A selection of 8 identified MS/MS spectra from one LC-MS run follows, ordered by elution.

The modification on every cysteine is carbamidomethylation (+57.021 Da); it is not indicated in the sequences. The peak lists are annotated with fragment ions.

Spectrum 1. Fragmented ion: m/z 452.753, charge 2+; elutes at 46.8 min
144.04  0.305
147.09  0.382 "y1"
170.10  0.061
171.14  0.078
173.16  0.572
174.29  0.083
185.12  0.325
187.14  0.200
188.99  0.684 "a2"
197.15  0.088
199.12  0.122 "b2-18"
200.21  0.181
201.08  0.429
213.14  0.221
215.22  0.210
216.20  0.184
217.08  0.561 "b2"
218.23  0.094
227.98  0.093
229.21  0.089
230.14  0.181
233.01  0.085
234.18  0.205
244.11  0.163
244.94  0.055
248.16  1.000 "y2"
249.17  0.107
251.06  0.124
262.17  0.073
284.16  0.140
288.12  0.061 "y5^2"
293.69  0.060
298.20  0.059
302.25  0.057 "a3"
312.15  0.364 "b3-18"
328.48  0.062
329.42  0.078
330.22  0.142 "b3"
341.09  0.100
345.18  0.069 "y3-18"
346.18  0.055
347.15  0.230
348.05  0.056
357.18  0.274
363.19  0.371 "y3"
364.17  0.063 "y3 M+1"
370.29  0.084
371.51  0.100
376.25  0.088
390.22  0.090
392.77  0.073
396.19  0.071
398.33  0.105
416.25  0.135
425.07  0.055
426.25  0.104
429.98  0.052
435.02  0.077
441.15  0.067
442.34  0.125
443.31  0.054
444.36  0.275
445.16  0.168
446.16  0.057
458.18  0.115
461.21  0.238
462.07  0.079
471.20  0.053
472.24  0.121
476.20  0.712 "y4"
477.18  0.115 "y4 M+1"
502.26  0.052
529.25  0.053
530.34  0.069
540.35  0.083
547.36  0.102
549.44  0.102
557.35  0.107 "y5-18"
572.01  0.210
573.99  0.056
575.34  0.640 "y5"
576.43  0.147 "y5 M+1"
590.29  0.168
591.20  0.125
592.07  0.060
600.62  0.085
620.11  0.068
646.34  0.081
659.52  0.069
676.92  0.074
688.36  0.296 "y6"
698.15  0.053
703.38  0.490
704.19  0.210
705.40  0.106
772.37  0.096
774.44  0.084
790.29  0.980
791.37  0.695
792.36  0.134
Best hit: DTIVLDTK 0.99
Bond coverage: 6 of 7; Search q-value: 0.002; Protein match: Copper amine oxidase-like N-terminal domain-containing protein (HMPREF0389_01643, D6GU53); Protein's organism: Filifactor alocis

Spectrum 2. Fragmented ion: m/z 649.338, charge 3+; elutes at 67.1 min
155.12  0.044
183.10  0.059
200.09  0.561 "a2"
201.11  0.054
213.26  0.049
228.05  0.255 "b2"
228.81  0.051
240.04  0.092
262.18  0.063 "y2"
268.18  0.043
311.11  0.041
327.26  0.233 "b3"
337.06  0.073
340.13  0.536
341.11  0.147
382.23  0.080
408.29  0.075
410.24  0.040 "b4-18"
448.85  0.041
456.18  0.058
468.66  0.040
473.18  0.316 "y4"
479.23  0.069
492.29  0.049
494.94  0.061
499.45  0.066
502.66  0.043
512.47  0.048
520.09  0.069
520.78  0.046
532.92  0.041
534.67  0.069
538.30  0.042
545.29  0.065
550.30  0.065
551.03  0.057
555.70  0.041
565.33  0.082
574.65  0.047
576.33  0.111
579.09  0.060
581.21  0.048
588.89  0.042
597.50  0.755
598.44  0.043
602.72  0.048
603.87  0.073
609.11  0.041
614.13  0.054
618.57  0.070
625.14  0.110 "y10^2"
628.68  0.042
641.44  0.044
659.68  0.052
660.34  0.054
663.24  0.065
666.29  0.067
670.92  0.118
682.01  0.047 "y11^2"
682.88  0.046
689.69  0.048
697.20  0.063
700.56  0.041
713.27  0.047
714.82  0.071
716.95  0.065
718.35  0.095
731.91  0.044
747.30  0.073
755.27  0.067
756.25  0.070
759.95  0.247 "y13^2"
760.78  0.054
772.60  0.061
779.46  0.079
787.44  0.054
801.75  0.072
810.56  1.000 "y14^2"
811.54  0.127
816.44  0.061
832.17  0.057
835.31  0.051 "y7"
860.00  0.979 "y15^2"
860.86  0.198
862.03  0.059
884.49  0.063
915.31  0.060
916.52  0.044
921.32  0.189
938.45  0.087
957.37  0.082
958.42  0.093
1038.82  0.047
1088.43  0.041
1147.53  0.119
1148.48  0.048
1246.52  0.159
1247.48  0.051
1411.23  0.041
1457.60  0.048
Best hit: NLVTGVLREETFNPNDK 0.99
Bond coverage: 8 of 16; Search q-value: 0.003; Protein match: Elongation factor P (efp, D6GTV0); Protein's organism: Filifactor alocis

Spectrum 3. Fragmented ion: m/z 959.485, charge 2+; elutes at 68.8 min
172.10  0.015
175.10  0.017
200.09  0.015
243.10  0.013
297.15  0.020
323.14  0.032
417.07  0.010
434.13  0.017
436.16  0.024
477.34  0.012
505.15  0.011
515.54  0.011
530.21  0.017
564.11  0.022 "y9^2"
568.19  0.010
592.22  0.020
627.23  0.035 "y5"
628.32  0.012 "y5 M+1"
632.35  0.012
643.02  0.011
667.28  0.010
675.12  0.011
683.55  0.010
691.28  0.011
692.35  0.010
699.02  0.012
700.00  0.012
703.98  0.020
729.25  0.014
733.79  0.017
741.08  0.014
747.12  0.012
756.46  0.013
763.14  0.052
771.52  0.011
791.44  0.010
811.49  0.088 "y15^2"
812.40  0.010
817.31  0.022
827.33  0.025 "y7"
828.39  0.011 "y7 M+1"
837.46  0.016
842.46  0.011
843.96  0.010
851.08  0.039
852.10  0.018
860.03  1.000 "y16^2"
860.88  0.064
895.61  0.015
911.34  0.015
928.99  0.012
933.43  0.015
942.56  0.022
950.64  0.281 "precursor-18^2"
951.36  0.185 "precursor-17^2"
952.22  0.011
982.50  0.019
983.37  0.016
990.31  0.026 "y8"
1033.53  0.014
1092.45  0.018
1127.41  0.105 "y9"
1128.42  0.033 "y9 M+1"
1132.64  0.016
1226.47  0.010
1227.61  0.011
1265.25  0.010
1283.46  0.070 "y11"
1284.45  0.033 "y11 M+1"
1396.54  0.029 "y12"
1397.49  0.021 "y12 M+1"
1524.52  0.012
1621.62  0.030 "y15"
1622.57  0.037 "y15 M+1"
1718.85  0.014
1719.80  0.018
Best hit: QAPPGAIGVHYAETGFFR 0.99
Bond coverage: 8 of 17; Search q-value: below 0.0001; Protein match: Glutaconyl-CoA decarboxylase subunit alpha (gcdA, D6GTN3); Protein's organism: Filifactor alocis

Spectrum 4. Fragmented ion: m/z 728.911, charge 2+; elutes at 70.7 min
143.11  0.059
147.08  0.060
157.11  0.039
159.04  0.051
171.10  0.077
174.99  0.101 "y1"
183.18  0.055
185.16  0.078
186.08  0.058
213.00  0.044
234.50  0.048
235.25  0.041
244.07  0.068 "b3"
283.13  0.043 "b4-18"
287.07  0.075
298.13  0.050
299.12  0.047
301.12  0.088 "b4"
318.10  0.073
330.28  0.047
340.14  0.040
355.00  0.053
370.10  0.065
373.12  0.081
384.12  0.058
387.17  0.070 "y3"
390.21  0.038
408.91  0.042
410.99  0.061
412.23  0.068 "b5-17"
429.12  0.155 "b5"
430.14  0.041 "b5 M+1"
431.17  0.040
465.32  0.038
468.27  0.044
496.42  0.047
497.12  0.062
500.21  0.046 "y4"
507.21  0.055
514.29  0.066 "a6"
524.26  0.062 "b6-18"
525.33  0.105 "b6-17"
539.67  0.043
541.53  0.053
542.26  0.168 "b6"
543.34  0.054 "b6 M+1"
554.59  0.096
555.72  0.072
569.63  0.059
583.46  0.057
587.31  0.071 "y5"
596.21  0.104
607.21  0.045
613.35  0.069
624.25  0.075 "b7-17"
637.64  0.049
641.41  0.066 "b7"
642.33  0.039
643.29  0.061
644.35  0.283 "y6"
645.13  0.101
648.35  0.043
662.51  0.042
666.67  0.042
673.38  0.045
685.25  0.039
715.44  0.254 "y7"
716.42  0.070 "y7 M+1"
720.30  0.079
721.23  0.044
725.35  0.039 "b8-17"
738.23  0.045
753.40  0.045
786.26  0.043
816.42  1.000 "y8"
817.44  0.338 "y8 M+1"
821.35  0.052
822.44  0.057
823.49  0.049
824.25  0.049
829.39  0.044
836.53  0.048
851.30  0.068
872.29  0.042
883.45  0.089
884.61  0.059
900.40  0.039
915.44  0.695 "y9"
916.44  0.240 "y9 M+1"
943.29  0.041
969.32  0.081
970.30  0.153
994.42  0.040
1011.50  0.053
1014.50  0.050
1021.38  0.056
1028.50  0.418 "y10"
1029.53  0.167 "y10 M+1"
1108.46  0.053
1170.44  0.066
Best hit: AGDGQLVTAGSILVR 0.99
Bond coverage: 11 of 14; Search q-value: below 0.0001; Protein match: Large ribosomal subunit protein bL27 (rpmA, D6GS74); Protein's organism: Filifactor alocis

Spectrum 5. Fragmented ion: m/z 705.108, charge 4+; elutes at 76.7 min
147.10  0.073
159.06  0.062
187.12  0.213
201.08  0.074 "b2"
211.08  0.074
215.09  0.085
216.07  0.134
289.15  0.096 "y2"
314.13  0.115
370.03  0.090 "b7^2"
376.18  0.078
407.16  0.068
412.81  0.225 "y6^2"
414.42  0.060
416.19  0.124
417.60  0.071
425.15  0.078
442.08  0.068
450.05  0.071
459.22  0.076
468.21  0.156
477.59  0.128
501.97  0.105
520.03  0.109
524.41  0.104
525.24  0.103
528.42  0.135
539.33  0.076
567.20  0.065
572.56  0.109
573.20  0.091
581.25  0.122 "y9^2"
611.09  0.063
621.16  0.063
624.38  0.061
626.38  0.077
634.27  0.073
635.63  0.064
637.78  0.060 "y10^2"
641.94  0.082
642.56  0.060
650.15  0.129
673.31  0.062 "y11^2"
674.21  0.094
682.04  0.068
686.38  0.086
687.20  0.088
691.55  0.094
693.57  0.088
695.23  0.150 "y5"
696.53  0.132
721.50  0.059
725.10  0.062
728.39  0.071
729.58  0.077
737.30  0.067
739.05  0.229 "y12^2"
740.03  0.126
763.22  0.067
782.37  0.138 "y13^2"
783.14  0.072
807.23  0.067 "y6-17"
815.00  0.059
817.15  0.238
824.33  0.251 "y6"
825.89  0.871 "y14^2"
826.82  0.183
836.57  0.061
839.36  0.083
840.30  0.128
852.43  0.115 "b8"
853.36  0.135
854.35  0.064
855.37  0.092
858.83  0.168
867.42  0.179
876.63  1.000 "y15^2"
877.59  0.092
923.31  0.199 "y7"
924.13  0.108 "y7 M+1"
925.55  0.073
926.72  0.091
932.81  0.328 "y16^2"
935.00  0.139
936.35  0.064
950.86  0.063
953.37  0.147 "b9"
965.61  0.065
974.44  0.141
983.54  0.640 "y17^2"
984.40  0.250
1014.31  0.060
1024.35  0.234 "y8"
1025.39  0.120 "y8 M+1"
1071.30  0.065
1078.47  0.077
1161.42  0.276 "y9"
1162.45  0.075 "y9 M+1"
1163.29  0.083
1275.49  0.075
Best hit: ISKPTDPITLTSSMALHTVEYNENR 0.99
Bond coverage: 16 of 24; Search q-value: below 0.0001; Protein match: Translation elongation factor G (HMPREF0389_01086, D6GQW0); Protein's organism: Filifactor alocis

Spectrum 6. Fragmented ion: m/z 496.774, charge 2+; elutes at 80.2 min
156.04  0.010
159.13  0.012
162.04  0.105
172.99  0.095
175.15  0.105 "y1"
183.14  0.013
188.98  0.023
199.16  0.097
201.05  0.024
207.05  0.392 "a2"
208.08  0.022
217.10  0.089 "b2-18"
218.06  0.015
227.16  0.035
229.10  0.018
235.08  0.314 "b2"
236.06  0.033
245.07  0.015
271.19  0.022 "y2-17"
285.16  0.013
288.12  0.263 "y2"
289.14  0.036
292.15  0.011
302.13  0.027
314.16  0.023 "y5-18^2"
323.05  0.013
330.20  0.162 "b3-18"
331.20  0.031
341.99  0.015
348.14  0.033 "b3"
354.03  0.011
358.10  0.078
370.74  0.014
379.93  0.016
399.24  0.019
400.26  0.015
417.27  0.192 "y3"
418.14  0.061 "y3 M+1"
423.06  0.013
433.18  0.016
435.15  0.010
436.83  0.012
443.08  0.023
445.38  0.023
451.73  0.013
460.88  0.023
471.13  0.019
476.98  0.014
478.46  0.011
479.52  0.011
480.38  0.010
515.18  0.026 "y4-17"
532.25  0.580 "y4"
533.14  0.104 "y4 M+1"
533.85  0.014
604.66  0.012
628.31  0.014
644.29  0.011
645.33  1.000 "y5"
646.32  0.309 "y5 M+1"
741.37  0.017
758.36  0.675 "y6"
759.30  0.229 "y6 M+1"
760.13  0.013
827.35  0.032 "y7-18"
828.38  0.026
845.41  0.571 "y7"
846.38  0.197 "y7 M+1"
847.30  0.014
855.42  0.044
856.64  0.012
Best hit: FSILDEIR 0.99
Bond coverage: 7 of 7; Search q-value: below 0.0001; Protein match: Cyclic-di-AMP phosphodiesterase (HMPREF0389_01693, E8RK94); Protein's organism: Filifactor alocis

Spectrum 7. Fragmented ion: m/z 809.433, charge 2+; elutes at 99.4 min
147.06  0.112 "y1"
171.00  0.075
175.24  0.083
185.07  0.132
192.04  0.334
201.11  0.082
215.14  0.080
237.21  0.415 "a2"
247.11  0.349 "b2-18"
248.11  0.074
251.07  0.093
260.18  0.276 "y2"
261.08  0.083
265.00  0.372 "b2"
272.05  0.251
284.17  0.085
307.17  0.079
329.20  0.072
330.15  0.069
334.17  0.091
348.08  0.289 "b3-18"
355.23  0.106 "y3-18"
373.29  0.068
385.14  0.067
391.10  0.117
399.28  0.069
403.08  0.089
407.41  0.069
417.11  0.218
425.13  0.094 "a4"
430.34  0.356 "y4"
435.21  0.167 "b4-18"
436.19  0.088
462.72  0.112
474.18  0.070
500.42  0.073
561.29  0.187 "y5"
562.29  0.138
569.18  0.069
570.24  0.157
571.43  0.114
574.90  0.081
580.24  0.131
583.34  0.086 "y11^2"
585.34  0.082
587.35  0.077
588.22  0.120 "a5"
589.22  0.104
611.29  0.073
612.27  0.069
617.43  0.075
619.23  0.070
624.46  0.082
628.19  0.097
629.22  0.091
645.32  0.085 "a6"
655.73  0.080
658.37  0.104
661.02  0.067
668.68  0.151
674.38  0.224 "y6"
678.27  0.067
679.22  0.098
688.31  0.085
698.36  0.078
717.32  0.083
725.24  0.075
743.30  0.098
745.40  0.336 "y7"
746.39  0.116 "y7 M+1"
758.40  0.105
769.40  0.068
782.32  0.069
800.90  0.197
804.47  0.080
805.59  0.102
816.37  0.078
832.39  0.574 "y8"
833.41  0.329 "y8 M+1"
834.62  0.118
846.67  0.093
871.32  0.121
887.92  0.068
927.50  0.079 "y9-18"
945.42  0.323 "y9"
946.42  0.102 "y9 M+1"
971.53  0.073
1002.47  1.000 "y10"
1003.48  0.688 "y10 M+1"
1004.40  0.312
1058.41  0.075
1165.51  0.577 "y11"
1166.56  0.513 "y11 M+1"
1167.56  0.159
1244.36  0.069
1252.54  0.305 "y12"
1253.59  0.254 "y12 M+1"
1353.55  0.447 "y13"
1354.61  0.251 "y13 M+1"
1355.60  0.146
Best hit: YTTSYGLSALMGILK 0.99
Bond coverage: 12 of 14; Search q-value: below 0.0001; Protein match: glutamine synthetase (glnA, D6GSB7); Protein's organism: Filifactor alocis

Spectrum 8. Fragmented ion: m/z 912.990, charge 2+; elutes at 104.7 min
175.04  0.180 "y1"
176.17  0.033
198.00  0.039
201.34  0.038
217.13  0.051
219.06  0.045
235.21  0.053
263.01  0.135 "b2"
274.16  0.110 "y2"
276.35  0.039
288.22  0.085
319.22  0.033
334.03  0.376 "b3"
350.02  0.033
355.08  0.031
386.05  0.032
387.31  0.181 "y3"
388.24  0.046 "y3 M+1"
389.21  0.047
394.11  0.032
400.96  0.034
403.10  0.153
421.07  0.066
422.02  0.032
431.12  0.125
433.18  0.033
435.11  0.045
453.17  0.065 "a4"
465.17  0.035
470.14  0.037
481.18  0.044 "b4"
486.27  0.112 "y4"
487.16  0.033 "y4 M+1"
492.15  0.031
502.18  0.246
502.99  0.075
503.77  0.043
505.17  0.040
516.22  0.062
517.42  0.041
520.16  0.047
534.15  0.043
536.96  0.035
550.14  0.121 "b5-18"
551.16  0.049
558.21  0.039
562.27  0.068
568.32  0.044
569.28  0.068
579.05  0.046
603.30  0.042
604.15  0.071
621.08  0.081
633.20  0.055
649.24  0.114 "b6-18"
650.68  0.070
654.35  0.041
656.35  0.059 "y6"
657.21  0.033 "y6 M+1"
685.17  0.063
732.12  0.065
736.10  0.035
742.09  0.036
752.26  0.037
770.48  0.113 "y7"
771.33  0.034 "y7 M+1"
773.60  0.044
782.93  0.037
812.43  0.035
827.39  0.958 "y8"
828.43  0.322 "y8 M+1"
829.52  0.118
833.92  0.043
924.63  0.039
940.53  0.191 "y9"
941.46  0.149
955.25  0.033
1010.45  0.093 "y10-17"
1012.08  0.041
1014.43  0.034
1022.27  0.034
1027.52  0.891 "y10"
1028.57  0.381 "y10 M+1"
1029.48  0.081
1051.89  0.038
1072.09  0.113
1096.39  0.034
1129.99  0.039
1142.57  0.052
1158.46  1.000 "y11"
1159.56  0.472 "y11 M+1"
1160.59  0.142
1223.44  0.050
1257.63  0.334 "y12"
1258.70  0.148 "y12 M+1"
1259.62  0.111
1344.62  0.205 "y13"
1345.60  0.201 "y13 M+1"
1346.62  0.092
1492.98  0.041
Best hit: FDAFSVMSIGNGIVIVR 0.99
Bond coverage: 14 of 16; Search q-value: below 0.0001; Protein match: PRC-barrel domain-containing protein (HMPREF0389_00412, D6GS56); Protein's organism: Filifactor alocis

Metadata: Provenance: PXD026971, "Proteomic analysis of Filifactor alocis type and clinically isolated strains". Species: Filifactor alocis. The study compares the whole proteomes of a Filifactor alocis reference strain and nine clinical oral isolates by label-free quantification, in triplicate cultures per strain. Strains carrying the RTX toxin gene ftxA are compared with strains lacking it. Experimental condition: material: cells; medium: fastidious anaerobe agar; time: 3 days; extract: tryptic digest (PreOmics iST). The proteins underwent trypsin digestion. The instrument in this experiment was Orbitrap Fusion; ions were fragmented by HCD. Low-resolution MS/MS; allow 0.5 m/z on fragment masses.